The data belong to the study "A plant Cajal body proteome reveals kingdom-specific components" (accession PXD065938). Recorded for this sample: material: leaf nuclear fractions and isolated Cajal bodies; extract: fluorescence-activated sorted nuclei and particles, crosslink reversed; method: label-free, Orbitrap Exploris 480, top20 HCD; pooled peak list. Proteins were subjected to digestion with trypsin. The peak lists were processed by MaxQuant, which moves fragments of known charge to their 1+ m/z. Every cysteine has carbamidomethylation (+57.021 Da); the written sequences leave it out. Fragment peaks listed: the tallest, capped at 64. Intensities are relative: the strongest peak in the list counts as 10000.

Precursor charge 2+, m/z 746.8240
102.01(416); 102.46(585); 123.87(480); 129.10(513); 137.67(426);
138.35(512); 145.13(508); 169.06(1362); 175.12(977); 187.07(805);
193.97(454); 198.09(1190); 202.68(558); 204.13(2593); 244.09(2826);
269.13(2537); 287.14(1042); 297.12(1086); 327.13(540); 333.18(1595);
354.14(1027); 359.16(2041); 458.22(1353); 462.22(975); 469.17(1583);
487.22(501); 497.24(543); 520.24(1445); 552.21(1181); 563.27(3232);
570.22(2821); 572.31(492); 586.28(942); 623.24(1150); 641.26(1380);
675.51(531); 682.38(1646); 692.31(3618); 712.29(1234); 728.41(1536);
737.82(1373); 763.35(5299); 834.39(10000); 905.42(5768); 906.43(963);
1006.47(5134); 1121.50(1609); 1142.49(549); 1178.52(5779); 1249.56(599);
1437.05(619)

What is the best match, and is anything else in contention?
- EGGAGDTAAAETEEGK (confident, 99%)

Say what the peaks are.
129.10 y1-H2O | 169.06 b2-H2O | 187.07 b2 | 204.13 y2 | 244.09 b3 | 297.12 b4-H2O | 333.18 y3 | 354.14 b5-H2O | 359.16 int DTAA | 462.22 y4 | 469.17 b6-H2O | 563.27 y5 | 570.22 b7-H2O | 641.26 b8-H2O | 692.31 y6 | 712.29 b9-H2O | 737.82 prec-H2O 2+ | 763.35 y7 | 834.39 y8 | 905.42 y9 | 1006.47 y10 | 1121.50 y11 | 1178.52 y12 | 1249.56 y13

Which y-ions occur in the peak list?
y2, y3, y4, y5, y6, y7, y8, y9, y10, y11, y12 and y13.